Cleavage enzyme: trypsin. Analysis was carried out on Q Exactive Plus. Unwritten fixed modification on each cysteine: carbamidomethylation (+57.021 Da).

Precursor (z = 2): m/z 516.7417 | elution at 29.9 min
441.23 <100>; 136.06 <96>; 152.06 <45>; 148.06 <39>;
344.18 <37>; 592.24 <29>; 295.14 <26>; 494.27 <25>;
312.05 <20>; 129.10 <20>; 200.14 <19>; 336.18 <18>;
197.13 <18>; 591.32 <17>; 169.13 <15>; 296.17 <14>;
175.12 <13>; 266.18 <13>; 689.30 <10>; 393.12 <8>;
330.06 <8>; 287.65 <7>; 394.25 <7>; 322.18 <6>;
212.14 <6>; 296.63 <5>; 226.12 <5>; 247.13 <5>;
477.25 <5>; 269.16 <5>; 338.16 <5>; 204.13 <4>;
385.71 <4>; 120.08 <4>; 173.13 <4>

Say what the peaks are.
y1+ +E (148.06), y2+ +V (247.13), y3+ +P (344.18), y4+ +P (441.23), b2+ +AK (200.14), b5+ +S(ph)PQ (592.24), b5++ (296.63), b6+ +P (689.30), b3-H3PO4+ (269.16), b5-H3PO4+ (494.27), b6-H3PO4+ (591.32), b6-H3PO4++ (296.17), internal PV-CO (169.13), internal PV (197.13), internal PQ (226.12), internal S(ph)PQ (393.12)

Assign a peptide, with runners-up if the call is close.
AKS(ph)PQPPVE
Confidence in the match: 0.99
Other contenders: -

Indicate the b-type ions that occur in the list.
b2, b5 and b6.

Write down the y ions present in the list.
y1, y2, y3 and y4.